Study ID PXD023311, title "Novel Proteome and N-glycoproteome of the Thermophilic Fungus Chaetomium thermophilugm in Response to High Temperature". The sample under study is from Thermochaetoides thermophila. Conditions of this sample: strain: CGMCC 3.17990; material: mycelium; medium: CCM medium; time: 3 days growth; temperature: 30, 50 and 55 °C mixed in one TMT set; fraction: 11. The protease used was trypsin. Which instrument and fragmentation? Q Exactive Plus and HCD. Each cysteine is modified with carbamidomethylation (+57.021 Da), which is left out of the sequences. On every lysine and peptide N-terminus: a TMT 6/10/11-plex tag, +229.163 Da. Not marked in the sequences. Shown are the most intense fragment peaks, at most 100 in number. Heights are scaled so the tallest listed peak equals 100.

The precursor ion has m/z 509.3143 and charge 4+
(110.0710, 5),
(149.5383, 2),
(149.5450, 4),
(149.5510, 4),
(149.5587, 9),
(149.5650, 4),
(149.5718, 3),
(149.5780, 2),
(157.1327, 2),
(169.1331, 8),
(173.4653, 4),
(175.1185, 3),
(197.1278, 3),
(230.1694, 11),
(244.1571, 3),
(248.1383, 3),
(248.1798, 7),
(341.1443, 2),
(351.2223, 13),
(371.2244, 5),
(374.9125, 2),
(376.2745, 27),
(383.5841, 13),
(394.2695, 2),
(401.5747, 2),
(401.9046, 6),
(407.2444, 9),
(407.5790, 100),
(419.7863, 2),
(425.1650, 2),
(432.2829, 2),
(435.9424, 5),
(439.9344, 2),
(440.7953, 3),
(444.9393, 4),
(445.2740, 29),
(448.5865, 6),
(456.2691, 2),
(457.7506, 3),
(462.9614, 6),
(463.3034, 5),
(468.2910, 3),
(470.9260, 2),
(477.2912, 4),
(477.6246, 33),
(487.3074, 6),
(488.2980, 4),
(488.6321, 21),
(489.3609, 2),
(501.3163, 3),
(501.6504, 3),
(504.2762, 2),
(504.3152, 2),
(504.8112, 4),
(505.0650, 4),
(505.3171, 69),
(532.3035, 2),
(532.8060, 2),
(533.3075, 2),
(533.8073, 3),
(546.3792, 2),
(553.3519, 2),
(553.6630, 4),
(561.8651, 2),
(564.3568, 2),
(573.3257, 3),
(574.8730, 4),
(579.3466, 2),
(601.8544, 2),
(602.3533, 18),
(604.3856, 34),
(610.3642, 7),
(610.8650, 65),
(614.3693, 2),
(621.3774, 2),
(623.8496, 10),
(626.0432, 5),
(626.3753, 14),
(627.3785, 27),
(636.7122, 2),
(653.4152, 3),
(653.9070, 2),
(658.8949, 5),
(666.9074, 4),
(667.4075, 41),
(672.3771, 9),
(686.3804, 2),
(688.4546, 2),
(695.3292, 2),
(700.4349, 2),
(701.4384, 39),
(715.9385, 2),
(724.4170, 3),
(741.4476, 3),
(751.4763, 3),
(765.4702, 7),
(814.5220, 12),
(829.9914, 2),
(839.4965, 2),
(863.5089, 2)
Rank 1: KHRPQDLPVEK (near certain)
Calculated monoisotopic mass: 2033.2354 Da; Error: -3.6 ppm; Share of listed intensity explained: 65%; Cleavages seen: 8 of 10; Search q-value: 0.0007; Protein: chitinase (CTHT_0018850, G0S2X6); Position in protein: 24-34
Assigned peaks: 376.2745 y1, 505.3171 y2, 604.3856 y3, 701.4384 y4, 351.2223 y4(2+), 814.5220 y5, 724.4170 y10(2+), 440.7953 b3(2+), 553.3519 b5(2+), 610.8650 b6(2+), 407.5790 b6(3+), 667.4075 b7(2+), 445.2740 b7(3+), 715.9385 b8(2+), 477.6246 b8(3+), 765.4702 b9(2+), 829.9914 b10(2+), 553.6630 b10(3+), 487.3074 y2-H2O, 244.1571 y2-H2O(2+), 456.2691 y6-H2O(2+), 432.2829 b3-NH3(2+), 601.8544 b6-H2O(2+), 602.3533 b6-NH3(2+), 658.8949 b7-NH3(2+), 504.8112 parent-H2O(4+), 169.1331 int PV-CO, 197.1278 int PV, 341.1443 int PQD, 110.0710 H immonium, 230.1694 intact tag, 505.0650 parent-H2O(4+)+i